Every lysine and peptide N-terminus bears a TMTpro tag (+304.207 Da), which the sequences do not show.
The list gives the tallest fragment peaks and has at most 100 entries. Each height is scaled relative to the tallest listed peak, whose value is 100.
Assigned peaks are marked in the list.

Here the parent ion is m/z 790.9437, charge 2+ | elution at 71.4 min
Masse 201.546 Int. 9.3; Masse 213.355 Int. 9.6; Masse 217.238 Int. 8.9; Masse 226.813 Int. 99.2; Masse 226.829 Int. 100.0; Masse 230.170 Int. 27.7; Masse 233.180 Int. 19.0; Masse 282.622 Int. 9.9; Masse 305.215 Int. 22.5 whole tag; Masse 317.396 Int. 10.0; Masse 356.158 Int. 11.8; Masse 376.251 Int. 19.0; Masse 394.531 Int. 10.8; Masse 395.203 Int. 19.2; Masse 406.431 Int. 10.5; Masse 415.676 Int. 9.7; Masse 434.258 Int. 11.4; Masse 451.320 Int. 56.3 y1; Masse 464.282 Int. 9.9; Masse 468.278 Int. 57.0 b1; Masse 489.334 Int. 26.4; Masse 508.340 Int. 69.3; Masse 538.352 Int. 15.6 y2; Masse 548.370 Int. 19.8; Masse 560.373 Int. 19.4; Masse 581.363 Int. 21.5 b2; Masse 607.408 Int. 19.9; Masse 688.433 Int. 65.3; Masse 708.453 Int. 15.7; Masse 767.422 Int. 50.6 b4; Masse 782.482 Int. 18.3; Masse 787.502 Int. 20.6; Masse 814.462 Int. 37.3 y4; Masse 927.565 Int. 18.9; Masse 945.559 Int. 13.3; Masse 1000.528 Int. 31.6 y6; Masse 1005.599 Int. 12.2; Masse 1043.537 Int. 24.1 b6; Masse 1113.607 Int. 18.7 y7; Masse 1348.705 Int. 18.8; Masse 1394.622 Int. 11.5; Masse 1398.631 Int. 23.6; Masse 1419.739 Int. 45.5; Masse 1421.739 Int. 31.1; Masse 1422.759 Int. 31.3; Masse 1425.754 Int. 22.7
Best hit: YLADFESK
Confidence: 98%
Mods: only the fixed ones; Elemental formula: C61[13C]14H115N11[15N]4O21; Precursor mass error: -0.9 ppm; Intensity explained: 27%; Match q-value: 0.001; Neutral mass: 1579.873 Da; Stretches of unproven order: A3-D4, F5-E6
Looks chimeric with: AIAQVGTISANSDETVGK, 3+, precursor 790.44. Ions: b2 (489.334), y2 (508.340), b3 (560.373), y3 (607.408), b4 (688.433), y4 (708.453), b5 (787.502)

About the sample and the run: The protease here was trypsin. Measurements were performed with Orbitrap Fusion Lumos as the instrument.